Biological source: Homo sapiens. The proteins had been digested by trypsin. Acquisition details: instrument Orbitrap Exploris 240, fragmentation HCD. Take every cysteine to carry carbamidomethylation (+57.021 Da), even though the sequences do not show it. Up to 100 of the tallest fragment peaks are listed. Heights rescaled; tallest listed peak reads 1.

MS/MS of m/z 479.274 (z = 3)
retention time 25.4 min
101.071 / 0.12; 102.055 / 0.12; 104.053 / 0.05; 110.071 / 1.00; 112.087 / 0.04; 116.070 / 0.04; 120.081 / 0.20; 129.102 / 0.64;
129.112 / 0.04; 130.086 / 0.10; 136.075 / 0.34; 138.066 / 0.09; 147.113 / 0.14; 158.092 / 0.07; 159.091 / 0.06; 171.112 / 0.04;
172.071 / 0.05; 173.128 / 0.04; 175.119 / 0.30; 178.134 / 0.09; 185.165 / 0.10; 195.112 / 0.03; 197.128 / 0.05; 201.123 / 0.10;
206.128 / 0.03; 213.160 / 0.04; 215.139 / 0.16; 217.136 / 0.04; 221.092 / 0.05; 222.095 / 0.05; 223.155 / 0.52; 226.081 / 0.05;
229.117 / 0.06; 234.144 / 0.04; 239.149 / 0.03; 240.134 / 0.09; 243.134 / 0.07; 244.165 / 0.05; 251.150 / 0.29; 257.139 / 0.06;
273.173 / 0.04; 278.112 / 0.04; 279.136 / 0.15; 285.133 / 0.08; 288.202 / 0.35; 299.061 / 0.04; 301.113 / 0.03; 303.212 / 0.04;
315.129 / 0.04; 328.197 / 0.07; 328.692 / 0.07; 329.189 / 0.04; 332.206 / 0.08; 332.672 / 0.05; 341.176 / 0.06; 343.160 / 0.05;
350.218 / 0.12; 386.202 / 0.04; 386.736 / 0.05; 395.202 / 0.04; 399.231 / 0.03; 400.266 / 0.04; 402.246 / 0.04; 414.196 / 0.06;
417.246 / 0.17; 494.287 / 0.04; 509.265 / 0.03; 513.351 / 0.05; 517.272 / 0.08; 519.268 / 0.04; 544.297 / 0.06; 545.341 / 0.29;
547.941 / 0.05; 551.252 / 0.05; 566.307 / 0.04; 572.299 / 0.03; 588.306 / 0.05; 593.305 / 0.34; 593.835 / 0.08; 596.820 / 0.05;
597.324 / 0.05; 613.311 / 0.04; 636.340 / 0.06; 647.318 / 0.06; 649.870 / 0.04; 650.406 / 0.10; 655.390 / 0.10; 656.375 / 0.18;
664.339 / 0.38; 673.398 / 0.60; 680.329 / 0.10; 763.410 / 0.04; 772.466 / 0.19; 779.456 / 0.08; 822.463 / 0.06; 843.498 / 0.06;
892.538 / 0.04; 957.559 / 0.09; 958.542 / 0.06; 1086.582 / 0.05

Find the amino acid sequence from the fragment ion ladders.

A precursor at m/z 479.274 with charge 3+ means a neutral mass of 1434.800 Da.

Start at 19.018 (water plus a proton) and follow the y series from the C-terminus:
y1 175.119: +156.101 = R
y2 288.202: +113.083 = L/I
y3 417.246: +129.044 = E
y4 545.341: +128.095 = K
y5 673.398: +128.057 = Q
y6 772.466: +99.068 = V
y7 843.498: +71.032 = A
y9 1086.582: +243.084 = a gap (could be D + Q, or E + N, or G + W, in either order)
Whole peptide (MH+) minus the last y ion: 349.23 = a gap that this step does not resolve

Series: b; read from: N-terminus; start: a proton (1.007):
b2 251.150: +250.143 = a gap (could be H + L/I, in either order)
b3 350.218: +99.068 = V
b5 593.305: +243.087 = a gap (could be D + Q, or E + N, or G + W, in either order)
b6 664.339: +71.034 = A
b7 763.410: +99.071 = V

These steps get as far as <250.143>V<243.087>AVQKELR, leaving the gaps open. L stands for leucine or isoleucine, which have the same mass.

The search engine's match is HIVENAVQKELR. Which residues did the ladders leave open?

The gap of 250.143 is HI, calculated 250.143.
The gap of 243.087 is EN, calculated 243.086.
Calculated mass 1434.794 Da; observed 1434.800 Da.

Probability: 0.99
Labelled peaks: {"110.071": "imm H", "673.398": "y5", "223.155": "a2", "664.339": "b6", "288.202": "y2", "593.305": "b5", "175.119": "y1", "251.150": "b2", "545.341": "y4", "772.466": "y6", "656.375": "y5-NH3", "417.246": "y3", "215.139": "int(EL-CO)", "102.055": "imm E", "101.071": "imm Q", "350.218": "b3", "655.390": "y5-H2O", "201.123": "int(VE-CO)", "185.165": "int(IV-CO)", "240.134": "b4²⁺", "332.206": "b3-H2O", "243.134": "int(EL)", "328.692": "y5-NH3²⁺", "158.092": "y1-NH3", "328.197": "y5-H2O²⁺", "229.117": "int(VE)", "647.318": "b6-NH3", "414.196": "int(VENA)", "843.498": "y7", "386.736": "y6²⁺", "332.672": "b6²⁺", "343.160": "int(VEN)", "1086.582": "y9", "649.870": "y11²⁺", "171.112": "int(AV)", "763.410": "b7", "129.112": "imm R", "213.160": "int(IV)", "112.087": "imm R-NH3", "273.173": "y4²⁺", "386.202": "int(QKE)", "315.129": "int(ENA)", "399.231": "y3-H2O"}